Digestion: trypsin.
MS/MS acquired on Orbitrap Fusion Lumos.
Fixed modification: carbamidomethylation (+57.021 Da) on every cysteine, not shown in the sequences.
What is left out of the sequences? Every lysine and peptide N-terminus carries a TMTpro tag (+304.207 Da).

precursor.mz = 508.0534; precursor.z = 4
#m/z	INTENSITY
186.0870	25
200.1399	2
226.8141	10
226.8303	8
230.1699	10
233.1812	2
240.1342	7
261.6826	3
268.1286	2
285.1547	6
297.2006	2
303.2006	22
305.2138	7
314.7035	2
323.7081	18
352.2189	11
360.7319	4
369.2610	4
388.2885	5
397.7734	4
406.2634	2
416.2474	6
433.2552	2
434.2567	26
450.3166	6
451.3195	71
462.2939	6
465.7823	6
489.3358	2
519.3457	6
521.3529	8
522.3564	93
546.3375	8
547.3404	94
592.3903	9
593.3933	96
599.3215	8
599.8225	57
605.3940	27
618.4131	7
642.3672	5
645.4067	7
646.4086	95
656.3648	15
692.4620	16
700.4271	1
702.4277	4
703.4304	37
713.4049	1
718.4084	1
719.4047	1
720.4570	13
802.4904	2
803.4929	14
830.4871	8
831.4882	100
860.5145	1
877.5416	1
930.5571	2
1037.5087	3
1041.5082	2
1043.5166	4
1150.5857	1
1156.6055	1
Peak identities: 451.32 -> y1, 605.39 -> y3, 303.20 -> y3^2, 369.26 -> b1^2, 397.77 -> b2^2, 462.29 -> b3^2, 599.82 -> b5^2, 656.36 -> b6^2, 305.21 -> whole tag
Leading candidate: KGECDLIPGK (very strong)
Elemental formula: C71[13C]21H156N16[15N]6O25S; Monoisotopic mass: 2028.1859 Da; Precursor mass error: -0.7 ppm; Share of listed intensity explained: 21%; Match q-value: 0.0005; Precursor neutral mass: 2028.184 Da
Further peaks fit a co-eluting peptide: ELVGQVAAK, 3+, precursor 508.32. Ions: 522.36 -> y2, 547.34 -> b2, 593.39 -> y3, 646.41 -> b3, 692.46 -> y4, 703.43 -> b4, 831.49 -> b5, 877.54 -> y6, 930.56 -> b6